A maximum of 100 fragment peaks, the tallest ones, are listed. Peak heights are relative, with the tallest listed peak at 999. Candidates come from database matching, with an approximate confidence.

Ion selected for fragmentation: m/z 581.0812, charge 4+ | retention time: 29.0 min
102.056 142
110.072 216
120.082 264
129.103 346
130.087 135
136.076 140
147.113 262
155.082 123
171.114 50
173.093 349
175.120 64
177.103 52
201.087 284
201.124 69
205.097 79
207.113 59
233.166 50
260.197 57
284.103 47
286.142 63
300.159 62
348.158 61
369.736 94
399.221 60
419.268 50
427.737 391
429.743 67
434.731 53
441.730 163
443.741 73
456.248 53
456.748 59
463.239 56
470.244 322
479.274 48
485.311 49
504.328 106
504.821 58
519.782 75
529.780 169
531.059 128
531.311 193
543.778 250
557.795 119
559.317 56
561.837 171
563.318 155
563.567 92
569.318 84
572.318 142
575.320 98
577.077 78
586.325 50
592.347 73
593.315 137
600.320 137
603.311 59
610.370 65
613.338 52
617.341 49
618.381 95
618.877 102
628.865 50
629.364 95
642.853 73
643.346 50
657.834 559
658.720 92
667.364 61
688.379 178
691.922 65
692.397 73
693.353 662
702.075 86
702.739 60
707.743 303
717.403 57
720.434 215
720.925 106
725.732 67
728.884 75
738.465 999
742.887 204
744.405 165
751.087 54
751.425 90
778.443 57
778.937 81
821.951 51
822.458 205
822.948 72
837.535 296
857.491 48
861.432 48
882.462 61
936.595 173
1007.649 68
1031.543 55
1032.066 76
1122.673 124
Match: AEFLRQHGFIDAVVPRPQLK (prob. 0.99)
Molecular formula: C107H169N31O27 | Theoretical neutral mass: 2320.2804 Da | Error: +6.6 ppm | Matched intensity: 65% | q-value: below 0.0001 | From protein: Acetyl-coenzyme A carboxylase carboxyl transferase subunit beta (accD, A0A1M6K740) | Position in protein: 248-267 | Precursor neutral mass: 2320.296 Da | Order not shown by the fragments: L4-R5, Q6-H7, P15-R16, P17-Q18
Peak identities:
102.056: imm. E
110.072: imm. H
120.082: imm. F
129.103: y1-H2O
130.087: y1-NH3
147.113: y1
171.114: int(AV)
173.093: a2
177.103: int(GF-CO)
201.087: b2
205.097: int(GF)
260.197: y2
286.142: int(DAV)
300.159: int(IDA)
348.158: b3
369.736: y6++
419.268: y7++
441.730: b7++
470.244: b8++
479.274: int(PRPQ)
485.311: y4
504.328: y9++
531.059: y18++++
531.311: y18++++ isotope
543.778: b9++
561.837: y10++
563.318: y19++++
563.567: y19++++ isotope
600.320: b10++
617.341: b5
618.381: y11++
618.877: y11++ isotope
657.834: b11++
658.720: y17+++
691.922: y12++
693.353: b12++
707.743: y18+++
720.434: y13++
725.732: b19+++
738.465: y6
742.887: b13++
837.535: y7
882.462: b7
936.595: y8
1007.649: y9
1031.543: b18++
1122.673: y10

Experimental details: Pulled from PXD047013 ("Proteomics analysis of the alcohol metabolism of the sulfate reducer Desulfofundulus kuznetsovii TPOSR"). The sample was prepared from Desulfofundulus sp. TPOSR. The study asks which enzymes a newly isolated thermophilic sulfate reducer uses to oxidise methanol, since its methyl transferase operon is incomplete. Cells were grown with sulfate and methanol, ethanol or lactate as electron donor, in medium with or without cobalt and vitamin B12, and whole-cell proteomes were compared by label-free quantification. Recorded for this sample: strain: TPOSR (DSM 110707); genome: GCF_011393055.1; material: cells; treatment: lactate (20 mM) as electron donor; time: mid-exponential phase. Digestion protease: trypsin. Acquisition details: instrument Orbitrap Exploris 480, fragmentation HCD.